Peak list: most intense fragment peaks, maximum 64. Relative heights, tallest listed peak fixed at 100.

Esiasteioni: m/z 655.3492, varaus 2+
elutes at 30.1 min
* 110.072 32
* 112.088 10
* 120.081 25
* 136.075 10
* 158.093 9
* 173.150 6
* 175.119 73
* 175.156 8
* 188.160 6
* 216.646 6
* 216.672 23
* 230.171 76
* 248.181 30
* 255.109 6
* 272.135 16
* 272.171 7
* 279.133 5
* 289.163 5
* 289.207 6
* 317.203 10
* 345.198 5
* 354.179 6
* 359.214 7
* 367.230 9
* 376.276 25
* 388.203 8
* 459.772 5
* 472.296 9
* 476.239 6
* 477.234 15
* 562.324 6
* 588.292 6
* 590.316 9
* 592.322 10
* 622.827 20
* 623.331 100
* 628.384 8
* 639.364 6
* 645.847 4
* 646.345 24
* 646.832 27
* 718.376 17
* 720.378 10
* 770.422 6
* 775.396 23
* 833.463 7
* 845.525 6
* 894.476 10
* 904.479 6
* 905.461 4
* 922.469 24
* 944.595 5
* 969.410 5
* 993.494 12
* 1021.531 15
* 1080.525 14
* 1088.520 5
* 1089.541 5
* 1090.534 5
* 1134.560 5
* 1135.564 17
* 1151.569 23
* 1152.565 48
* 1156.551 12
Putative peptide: (tmt)-SC(cam)LQGFVNR - confident
Modifications: a TMT 6/10/11-plex tag on the N-terminus and carbamidomethylation on C2
Chemical formula: C53[13C]4H93N16[15N]O16S
Monoisotopic mass: 1308.6811 Da
Error: +2.1 ppm
Matched intensity: 45%
Source protein: RGD1565685 protein (Cxhxorf38, B1WBZ6)
Residues: 30-38
Species: Rattus norvegicus
Neutral mass: 1308.684 Da
Peak assignments:
mz,ion
112.09,imm. R-NH3
120.08,imm. F
158.09,y1-NH3
175.12,y1
230.17,cleaved tag
272.14,y2-NH3
289.16,y2
289.21,a1
317.20,b1
477.23,b2
562.32,a3
590.32,b3
592.32,y5
646.35,p-H2O(2+)
646.83,p-NH3(2+)
718.38,b4
720.38,y6
775.40,b5
833.46,y7
894.48,a6
922.47,b6
993.49,y8
1021.53,b7

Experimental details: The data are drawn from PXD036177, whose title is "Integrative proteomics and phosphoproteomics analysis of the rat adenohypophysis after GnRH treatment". Sample source (organism): Rattus norvegicus. Sample details: material: adenohypophysis; multiplexed conditions: negative control and GnRH (gonadorelin) treated. Digest: trypsin. Measured on Q Exactive HF (HCD).